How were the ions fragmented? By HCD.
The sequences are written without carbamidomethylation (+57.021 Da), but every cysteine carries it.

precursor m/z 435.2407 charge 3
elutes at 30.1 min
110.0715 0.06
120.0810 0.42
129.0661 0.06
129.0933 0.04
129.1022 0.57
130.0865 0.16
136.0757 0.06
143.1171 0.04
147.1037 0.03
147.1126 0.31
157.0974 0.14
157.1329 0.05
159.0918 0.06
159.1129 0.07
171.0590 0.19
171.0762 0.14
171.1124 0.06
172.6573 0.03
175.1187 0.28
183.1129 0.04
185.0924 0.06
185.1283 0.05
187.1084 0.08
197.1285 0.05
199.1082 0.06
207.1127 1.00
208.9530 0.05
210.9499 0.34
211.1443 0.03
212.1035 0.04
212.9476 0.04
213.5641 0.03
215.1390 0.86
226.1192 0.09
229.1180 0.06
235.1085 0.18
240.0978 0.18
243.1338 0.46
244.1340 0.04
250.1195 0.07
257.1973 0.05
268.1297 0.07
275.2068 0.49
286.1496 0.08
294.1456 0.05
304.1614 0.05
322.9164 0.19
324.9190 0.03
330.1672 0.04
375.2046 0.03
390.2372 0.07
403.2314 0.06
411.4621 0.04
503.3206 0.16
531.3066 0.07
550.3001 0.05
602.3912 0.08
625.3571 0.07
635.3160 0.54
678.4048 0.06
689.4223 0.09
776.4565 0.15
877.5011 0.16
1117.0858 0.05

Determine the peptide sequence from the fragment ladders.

The precursor, m/z 435.2407 with charge state 3+, has neutral mass 1302.700 Da.

y ions: C-terminus first, starting mass water plus a proton (19.018):
y1 147.1126: +128.0948 = K
y2 275.2068: +128.0942 = K
y3 390.2372: +115.0304 = D
y4 503.3206: +113.0834 = L/I
y5 602.3912: +99.0706 = V
y6 689.4223: +87.0311 = S
y7 776.4565: +87.0342 = S
y8 877.5011: +101.0446 = T
From the last y ion up to MH+: 426.21 = a stretch of undetermined residues

b series (read from the N-terminus; start 1.007, a proton):
b2 243.1338: +242.1265 = possibly E + L/I, or K + N
b3 330.1672: +87.0334 = S

From b 330.1672, y 877.5011 and the neutral mass: 97.05 = P

Together the steps give (242.1265 Da)SPTSSVLDKK, with each open stretch written as its mass. L stands for leucine or isoleucine, which have the same mass.

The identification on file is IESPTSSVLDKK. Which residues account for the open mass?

242.1265: IE, 242.127 by calculation
The whole peptide comes to 1302.703 Da, against 1302.700 measured.

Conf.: 99%
Peak identities: 147.1126: y1, 275.2068: y2, 390.2372: y3, 503.3206: y4, 602.3912: y5, 689.4223: y6, 776.4565: y7, 877.5011: y8, 243.1338: b2, 330.1672: b3, 129.1022: y1-H2O, 130.0865: y1-NH3, 257.1973: y2-H2O, 187.1084: y3-NH3²⁺, 215.1390: a2